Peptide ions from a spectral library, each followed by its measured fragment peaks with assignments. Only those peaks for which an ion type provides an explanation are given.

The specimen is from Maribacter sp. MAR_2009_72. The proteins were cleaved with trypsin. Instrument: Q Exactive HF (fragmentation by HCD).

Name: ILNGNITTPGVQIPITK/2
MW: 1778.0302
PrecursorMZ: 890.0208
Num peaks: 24
129.1023 182 y1-H2O
147.1135 53 y1
199.1803 156 a2
214.1557 85 int QI-CO
227.1761 144 b2
228.1349 56 int LN
230.1515 55 y2-H2O
242.1497 65 int QI
248.1612 151 y2
285.1572 57 int LNG
286.1133 158 int NGN
341.2208 73 b3
382.2103 96 int PGVQ
399.2000 155 int LNGN
458.2978 999 y4
512.2838 175 b5
571.3835 86 y5
625.3709 122 b6
699.4455 75 y6
809.4576 62 b8-H2O
952.5811 975 y9
1053.6332 302 y10
1154.6791 644 y11
1267.7679 149 y12
Match confidence: very strong, 99%

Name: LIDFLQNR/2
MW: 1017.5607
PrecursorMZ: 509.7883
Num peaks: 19
86.0968 999 Imm-L/I
87.0554 33 Imm-N
88.0401 120 Imm-D
120.0810 418 Imm-F
158.0930 29 y1-NH3
175.1195 91 y1
199.1805 589 a2
201.1232 30 int ID-CO
227.1755 94 b2
229.1186 27 int ID
272.1350 23 y2-NH3
342.2010 50 b3
376.1862 31 int IDF
417.2188 66 y3
530.3034 119 y4
677.3756 193 y5
775.3770 24 y6-NH3
792.3990 499 y6
905.4703 41 y7
Match confidence: very strong, 99%

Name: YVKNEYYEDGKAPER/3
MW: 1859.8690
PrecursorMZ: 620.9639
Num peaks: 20
136.0755 999 Imm-Y
175.1189 269 y1
235.1436 889 a2
243.1424 109 int KN
244.0924 129 int NE
263.1393 177 b2
329.1873 181 y6²⁺
386.6961 125 y7²⁺
401.2134 484 y3
407.1548 175 int NEY
472.2480 556 y4
533.5868 301 y13³⁺
614.2795 175 y10²⁺
657.3625 327 y6
735.8239 172 y12²⁺
772.3932 265 y7
799.8766 499 y13²⁺
901.4319 262 y8
1064.4922 178 y9
1227.5555 134 y10
Match confidence: very strong, 99%

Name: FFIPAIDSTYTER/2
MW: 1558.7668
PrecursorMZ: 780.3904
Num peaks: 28
120.0810 234 Imm-F
136.0758 132 Imm-Y
141.1024 110 int PA-CO
169.0973 213 int PA
175.1191 61 y1
183.1489 16 int IP-CO
201.1234 42 int ID-CO
211.1441 21 int IP
229.1182 22 int ID
267.1494 584 a2
282.1811 57 int IPA
295.1444 625 b2
397.2098 55 int PAID
405.2116 22 y3
408.2279 19 b3
567.7729 15 y10-H2O²⁺
568.2771 48 y4
576.3182 16 b5
576.7801 237 y10²⁺
633.3258 30 y11²⁺
669.3190 40 y5
756.3524 201 y6
871.3790 240 y7
984.4623 219 y8
1055.4994 166 y9
1134.5398 28 y10-H2O
1152.5536 999 y10
1265.6450 49 y11
Match confidence: very strong, 99%

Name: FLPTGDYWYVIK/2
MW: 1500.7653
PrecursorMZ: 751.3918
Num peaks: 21
120.0810 999 Imm-F
129.1024 275 y1-H2O
130.0865 279 y1-NH3
136.0758 264 Imm-Y
147.1130 372 y1
171.1128 209 int PT-CO
199.1079 163 int PT
233.1651 484 a2
260.1972 214 y2
261.1599 138 b2
359.2658 46 y3
371.1551 107 int PTGD
522.3303 80 y4
534.2195 47 int PTGDY
621.3150 350 y10²⁺
708.4096 61 y5
871.4661 151 y6
986.4985 44 y7
1043.5205 344 y8
1144.5670 328 y9
1241.6201 241 y10
Match confidence: very strong, 99%

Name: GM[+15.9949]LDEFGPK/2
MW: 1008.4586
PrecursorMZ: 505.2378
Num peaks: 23
70.0656 304 Imm-P
84.0446 133 Imm-E-H2O
84.0810 270 Imm-K-NH3
86.0967 999 Imm-L/I
88.0397 40 Imm-D
102.0552 113 Imm-E
104.0531 189 Imm-M
120.0809 308 Imm-F
129.1021 461 y1-H2O
130.0857 88 y1-NH3
141.0656 220 b2-CH4SO
147.1129 137 y1
205.0639 425 b2
226.1545 79 y2-H2O
244.1650 195 y2
254.1501 42 b3-CH4SO
301.1866 191 y3
448.2521 182 y4
473.2370 451 parent-CH4SO²⁺
559.2872 55 y5-H2O
577.2985 116 y5
692.3221 361 y6
805.4078 543 y7
Match confidence: very strong, 99%